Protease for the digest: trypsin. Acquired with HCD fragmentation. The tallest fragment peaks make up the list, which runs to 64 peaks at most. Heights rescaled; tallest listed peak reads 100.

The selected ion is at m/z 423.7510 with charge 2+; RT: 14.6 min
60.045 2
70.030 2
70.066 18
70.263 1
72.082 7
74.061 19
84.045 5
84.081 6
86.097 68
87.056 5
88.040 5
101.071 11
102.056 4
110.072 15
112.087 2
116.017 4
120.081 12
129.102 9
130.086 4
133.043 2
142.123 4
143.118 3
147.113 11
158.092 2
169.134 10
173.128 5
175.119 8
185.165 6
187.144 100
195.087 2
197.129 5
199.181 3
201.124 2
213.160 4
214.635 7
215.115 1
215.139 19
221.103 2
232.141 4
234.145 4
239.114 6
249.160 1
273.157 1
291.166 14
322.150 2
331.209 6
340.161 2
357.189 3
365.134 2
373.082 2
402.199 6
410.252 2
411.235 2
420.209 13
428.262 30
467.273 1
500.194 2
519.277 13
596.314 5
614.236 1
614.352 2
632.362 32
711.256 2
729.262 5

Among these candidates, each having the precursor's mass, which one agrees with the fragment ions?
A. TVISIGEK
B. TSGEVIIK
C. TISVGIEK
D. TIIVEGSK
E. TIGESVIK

The answer is TIIVEGSK, option D.

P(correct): 99%
Annotation: 147.11 y1 | 234.15 y2 | 291.17 y3 | 420.21 y4 | 519.28 y5 | 632.36 y6 | 215.14 b2 | 129.10 y1-H2O | 130.09 y1-NH3 | 273.16 y3-H2O | 402.20 y4-H2O | 614.35 y6-H2O | 197.13 b2-H2O | 74.06 a1 | 187.14 a2 | 185.17 int(IV-CO) | 213.16 int(IV) | 60.05 S immonium | 72.08 V immonium | 84.05 E-H2O immonium | 84.08 K-NH3 immonium | 86.10 L/I immonium | 102.06 E immonium